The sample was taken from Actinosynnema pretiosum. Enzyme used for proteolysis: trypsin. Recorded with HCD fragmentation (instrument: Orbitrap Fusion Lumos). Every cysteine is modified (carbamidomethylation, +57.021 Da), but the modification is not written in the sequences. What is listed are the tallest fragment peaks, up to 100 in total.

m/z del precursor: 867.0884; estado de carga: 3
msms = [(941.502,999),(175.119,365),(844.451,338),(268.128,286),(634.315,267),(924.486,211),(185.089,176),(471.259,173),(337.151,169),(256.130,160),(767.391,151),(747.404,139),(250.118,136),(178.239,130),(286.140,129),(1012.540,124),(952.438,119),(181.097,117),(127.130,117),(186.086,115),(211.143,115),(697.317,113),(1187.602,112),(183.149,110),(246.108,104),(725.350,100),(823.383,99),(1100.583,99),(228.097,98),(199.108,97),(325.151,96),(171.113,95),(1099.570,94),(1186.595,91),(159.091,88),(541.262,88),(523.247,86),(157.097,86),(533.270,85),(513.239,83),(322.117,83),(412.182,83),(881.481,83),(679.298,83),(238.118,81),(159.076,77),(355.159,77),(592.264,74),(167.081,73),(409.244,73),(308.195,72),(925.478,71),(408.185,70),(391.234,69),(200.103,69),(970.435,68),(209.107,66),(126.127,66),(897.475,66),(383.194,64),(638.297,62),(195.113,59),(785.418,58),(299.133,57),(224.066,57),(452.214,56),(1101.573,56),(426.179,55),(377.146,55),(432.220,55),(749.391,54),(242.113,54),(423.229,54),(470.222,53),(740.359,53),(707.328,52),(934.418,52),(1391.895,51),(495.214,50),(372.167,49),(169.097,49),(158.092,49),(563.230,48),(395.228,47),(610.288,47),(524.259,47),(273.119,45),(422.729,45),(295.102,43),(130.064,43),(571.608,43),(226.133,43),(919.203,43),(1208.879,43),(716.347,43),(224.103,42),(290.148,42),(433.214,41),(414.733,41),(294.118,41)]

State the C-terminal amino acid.
Arginine, R.

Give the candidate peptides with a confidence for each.
SGTPSPTSPASPTSSASSAPPLTTAADR (0.99)

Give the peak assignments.
158.092,y1-NH3+
159.076,GT internal
169.097,PA internal
171.113,TP-CO internal
175.119,y1+
181.097,y3++
183.149,PL-CO internal
195.113,PP internal
199.108,TP internal
211.143,PL internal
228.097,b3-H2O+
238.118,GTP-H2O internal
246.108,b3+
256.130,GTP internal
268.128,TPS-H2O internal
273.119,y2-NH3+
286.140,TPS internal
290.148,y2+
308.195,PPL internal
325.151,b4-H2O+
383.194,TPSP internal
409.244,PPLT internal
412.182,b5-H2O+
422.729,y8++
432.220,y4+
470.222,PSPTS internal
471.259,y9++
533.270,y5+
541.262,PTSPAS internal
610.288,b7-H2O+
634.315,y6+
697.317,b8-H2O+
716.347,y15++
747.404,y7+
844.451,y8+
924.486,y9-NH3+
941.502,y9+
952.438,b11-H2O+
970.435,b11+
1012.540,y10+
1099.570,y11+
1100.583,y11+ isotope
1186.595,y12+
1187.602,y12+ isotope

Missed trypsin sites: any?
Missed sites: 0.